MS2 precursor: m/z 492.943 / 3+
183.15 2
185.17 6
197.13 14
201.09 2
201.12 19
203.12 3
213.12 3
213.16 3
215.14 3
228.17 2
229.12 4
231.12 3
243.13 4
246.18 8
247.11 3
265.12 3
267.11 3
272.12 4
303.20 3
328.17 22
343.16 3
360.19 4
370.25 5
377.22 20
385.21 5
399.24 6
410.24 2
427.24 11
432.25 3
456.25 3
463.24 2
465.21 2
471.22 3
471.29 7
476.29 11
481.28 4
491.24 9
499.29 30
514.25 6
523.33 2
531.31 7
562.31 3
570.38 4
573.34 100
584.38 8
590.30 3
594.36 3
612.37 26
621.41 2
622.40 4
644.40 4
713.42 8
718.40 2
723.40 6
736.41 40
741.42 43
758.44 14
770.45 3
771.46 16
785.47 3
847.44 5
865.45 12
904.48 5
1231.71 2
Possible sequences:
1. KVAAELEYPVMVK (99%)
Modifications: none; Formula: C68H113N15O19S; Theoretical neutral mass: 1475.8058 Da; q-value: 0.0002; Organism: Saccharomyces cerevisiae; Observed mass: 1475.807 Da; Order not shown by the fragments: K1-V2, V12-K13
Fragment annotation:
- internal-PV, 197.13
- internal-AE, 201.09
- internal-VM-CO, 203.12
- internal-EL-CO, 215.14
- b2, 228.17
- internal-VM, 231.12
- internal-EL, 243.13
- y2, 246.18
- internal-AAE, 272.12
- internal-PVM, 328.17
- y3-NH3, 360.19
- b4, 370.25
- y3, 377.22
- internal-AAEL, 385.21
- internal-PVMV, 427.24
- a5, 471.29
- y4, 476.29
- b5-H2O, 481.28
- internal-YPVM, 491.24
- b5, 499.29
- y5, 573.34
- a6, 584.38
- b6-H2O, 594.36
- b6, 612.37
- a7, 713.42
- b7-H2O, 723.40
- y6, 736.41
- b7, 741.42
- y7-H2O, 847.44
- y7, 865.45
- b8, 904.48

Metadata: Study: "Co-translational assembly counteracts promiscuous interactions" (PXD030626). The analysed material came from Saccharomyces cerevisiae. Conditions of this sample: material: affinity pull-down eluate. Peptides were produced with trypsin as the protease. MS instrument: Orbitrap Fusion Lumos. These are deconvoluted peaks, so an ion of higher charge, the precursor included, can appear at its 1+ m/z.